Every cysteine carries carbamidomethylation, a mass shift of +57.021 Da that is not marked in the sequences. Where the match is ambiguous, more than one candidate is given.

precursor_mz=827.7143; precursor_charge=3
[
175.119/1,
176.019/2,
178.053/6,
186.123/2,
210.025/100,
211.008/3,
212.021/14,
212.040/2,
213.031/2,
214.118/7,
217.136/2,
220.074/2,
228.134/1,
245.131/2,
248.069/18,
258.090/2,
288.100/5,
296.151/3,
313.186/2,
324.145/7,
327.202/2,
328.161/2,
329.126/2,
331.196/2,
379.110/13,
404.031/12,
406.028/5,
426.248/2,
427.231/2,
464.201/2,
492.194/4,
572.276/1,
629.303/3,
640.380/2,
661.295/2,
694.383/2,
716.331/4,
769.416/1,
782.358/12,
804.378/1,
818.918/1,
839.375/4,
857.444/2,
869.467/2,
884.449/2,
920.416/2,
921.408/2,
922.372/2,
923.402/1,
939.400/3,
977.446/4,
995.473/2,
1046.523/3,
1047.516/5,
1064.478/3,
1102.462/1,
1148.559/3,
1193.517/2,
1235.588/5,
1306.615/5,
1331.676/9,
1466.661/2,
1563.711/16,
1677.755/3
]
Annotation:
426.248,y4
640.380,y6
769.416,y7
884.449,y8
1047.516,y9
1148.559,y10
1235.588,y11
1306.615,y12
1466.661,y13
1563.711,y14
782.358,y14^2+
1677.755,y15
839.375,y15^2+
995.473,y18^2+
248.069,b2
379.110,b3
492.194,b4
804.378,b7
220.074,a2
464.201,a4
313.186,int VNV
327.202,int IVN
328.161,int NVN
329.126,int PCA
427.231,int VNVN
First choice: SCMIVNVNPCASTYDETLHAAK
Conf.: very high, 99%
Formula: C103H165N29O36S3
Backbone bonds with an ion: 14 of 21
Source protein: Kinesin-like protein KIF20A (Kif20a, P97329)
Protein's organism: Mus musculus
Observed mass: 2480.121 Da
Residues the ladder does not order: S1-C2, V5-V7, T17-L18, H19-K22

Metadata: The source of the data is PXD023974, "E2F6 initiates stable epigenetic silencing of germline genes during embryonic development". The sample was sourced from Mus musculus. Conditions of this sample: strain: E14TG2a embryonic stem cells; material: nuclear extract; genotype: control (no tagged E2F6); treatment: anti-HA immunoprecipitation. The measurements were made on Q Exactive Plus.